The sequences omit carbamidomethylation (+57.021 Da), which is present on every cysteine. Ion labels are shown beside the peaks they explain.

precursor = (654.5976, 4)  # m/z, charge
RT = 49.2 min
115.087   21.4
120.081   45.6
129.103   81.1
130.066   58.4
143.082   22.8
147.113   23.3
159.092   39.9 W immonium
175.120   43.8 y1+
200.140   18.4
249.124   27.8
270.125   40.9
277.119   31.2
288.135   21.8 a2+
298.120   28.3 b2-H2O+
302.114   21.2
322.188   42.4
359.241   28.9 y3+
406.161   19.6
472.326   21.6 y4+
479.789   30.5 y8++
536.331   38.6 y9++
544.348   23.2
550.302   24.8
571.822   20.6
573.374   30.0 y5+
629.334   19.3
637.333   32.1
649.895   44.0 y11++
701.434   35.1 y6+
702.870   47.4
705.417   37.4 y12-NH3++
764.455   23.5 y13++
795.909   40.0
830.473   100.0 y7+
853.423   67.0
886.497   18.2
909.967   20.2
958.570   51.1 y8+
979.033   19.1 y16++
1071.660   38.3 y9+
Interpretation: EWTNKWNETQNILKEQTLALR, probability 99%
Modified residues: none; Intensity explained: 45%; From protein: Kinesin-like protein KIF16B (KIF16B, Q96L93); Species: Homo sapiens

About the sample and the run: The origin of the sample is Homo sapiens. Enzyme used for proteolysis: trypsin. Fragmentation was carried out by HCD.